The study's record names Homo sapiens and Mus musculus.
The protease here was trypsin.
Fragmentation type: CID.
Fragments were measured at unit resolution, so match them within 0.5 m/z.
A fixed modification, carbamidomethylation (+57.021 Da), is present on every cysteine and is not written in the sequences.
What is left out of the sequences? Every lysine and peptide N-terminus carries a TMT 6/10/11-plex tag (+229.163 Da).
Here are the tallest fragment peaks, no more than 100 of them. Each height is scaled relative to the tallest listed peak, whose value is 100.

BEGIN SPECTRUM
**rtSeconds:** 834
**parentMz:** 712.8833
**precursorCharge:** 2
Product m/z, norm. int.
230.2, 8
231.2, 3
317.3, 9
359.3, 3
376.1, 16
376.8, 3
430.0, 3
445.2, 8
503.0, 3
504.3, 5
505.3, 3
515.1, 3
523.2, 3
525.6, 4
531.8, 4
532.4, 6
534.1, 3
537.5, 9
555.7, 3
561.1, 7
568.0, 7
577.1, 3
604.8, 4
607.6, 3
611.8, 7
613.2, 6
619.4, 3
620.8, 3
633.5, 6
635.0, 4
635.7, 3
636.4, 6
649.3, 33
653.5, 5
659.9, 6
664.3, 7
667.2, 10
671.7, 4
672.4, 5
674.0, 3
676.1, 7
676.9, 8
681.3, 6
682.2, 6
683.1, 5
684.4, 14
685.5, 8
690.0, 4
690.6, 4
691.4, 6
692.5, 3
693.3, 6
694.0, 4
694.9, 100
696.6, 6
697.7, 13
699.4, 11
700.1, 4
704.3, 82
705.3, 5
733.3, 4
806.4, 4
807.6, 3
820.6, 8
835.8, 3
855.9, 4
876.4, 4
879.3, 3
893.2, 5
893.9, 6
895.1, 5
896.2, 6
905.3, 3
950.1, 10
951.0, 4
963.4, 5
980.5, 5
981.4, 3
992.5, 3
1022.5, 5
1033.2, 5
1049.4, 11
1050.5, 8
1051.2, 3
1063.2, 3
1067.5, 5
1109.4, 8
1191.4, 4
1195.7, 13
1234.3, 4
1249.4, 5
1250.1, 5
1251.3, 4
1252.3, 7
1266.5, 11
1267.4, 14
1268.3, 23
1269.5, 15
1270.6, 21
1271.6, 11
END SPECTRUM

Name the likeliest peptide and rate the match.
  SQSCNSGVK, probable

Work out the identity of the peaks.
b1 at 317.3, y1 at 376.1, b2 at 445.2, a3 at 504.3, y4 at 619.4, y5 at 733.3, b5 at 806.4, b7 at 950.1, b7 iso1 at 951.0, y7 at 980.5, y7 iso1 at 981.4, b8 at 1049.4, b8 iso1 at 1050.5

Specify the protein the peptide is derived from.
PHD finger protein 3 (Phf3, B2RQG2, Mus musculus), residues 536 to 544.

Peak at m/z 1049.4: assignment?
The signal at m/z 1049.4 corresponds to b8, namely the first 8 residues (SQSCNSGV), charge 1+.

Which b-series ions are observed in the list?
b1, b2, b5, b7 and b8.